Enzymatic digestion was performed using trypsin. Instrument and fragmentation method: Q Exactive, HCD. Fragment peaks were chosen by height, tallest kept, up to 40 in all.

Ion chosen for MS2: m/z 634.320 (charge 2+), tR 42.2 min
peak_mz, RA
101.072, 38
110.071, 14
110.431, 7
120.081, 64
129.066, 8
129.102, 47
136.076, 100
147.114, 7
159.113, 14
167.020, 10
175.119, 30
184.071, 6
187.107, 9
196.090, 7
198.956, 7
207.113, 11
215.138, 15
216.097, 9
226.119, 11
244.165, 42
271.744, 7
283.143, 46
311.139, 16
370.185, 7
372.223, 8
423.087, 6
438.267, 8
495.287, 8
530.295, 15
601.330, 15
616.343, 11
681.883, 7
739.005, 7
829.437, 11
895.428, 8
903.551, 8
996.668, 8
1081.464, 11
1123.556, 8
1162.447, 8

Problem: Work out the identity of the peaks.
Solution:
m/z 101.072: immonium Q
m/z 120.081: immonium F
m/z 129.066: AG internal
m/z 129.102: y1-H2O+
m/z 136.076: immonium Y
m/z 147.114: y1+
m/z 216.097: GTG internal
m/z 226.119: GAP internal
m/z 244.165: y2+
m/z 283.143: a2+
m/z 311.139: b2+
m/z 372.223: y4+
m/z 530.295: y6+
m/z 601.330: y7+
m/z 829.437: y9+

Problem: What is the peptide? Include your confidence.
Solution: FYQDLAGTGAPK
Confidence: confident, 99%
Also possible: none in contention

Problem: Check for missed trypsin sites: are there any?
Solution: None present.

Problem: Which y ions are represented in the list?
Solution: y1, y2, y4, y6, y7 and y9.

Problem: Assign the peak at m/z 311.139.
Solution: The ion observed at m/z 311.139 is b2+. It represents the first 2 residues (FY), charge 1+.